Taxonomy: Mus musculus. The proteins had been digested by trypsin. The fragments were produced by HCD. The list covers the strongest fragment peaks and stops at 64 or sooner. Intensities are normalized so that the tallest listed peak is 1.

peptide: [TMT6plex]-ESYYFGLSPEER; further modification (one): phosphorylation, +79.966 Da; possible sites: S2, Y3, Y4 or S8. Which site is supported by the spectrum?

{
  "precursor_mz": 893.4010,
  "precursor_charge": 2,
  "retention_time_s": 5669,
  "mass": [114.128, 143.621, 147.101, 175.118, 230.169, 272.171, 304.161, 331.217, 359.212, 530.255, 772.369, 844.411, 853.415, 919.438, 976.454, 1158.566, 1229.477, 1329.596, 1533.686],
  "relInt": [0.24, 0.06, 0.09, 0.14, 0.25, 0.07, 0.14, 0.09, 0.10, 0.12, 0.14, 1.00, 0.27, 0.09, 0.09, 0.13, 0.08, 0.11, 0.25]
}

With the modification on S8 there is a fit to b4 at 772.369, b5 at 919.438 and b6 at 976.454; with it on Y4 there is not. The ion evidence from b4 at 772.369, b5 at 919.438 and b6 at 976.454 matches a modified S8 and not a modification on Y3. On the basis of b4 at 772.369, b5 at 919.438 and b6 at 976.454, the site that fits is S8, not S2. Assigned site S8: [TMT6plex]-ESYYFGLS[Phospho]PEER.

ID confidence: 0.99
Peak assignments: 175.12 y1, 304.16 y2, 530.26 y4, 359.21 b1, 772.37 b4, 919.44 b5, 976.45 b6, 1329.60 y11-H3PO4, 1158.57 b8-H3PO4, 331.22 a1, 844.41 parent-H3PO4 2+, 230.17 whole tag